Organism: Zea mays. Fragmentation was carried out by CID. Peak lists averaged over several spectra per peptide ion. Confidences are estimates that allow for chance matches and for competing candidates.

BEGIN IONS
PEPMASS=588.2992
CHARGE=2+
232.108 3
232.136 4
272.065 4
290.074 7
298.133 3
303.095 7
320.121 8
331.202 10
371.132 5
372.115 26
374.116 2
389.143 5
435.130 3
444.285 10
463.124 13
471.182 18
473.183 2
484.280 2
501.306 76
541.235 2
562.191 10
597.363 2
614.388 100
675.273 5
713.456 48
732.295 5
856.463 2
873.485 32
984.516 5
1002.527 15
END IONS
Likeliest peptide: [Acetyl]-MEC[Carbamidomethyl]VLGLVGR (near certain)
Matched intensity: 85%; Backbone bonds with an ion: 8 of 9
Ion assignments: y6 614.388 | y5 501.306 | y7 713.456 | y8 873.485 | y9 1002.527 | b3 463.124 | b4 562.191 | y4 444.285 | y3 331.202 | b2 303.095 | internal EC[Carbamidomethyl] 290.074 | y9-H2O 984.516 | b6 732.295 | b5 675.273 | internal EC[Carbamidomethyl]V-H2O 371.132 | internal EC[Carbamidomethyl]V 389.143 | y2 232.136 | internal EC[Carbamidomethyl]-H2O 272.065 | a3 435.130 | y6-NH3 597.363 | y5-NH3 484.280 | y8-NH3 856.463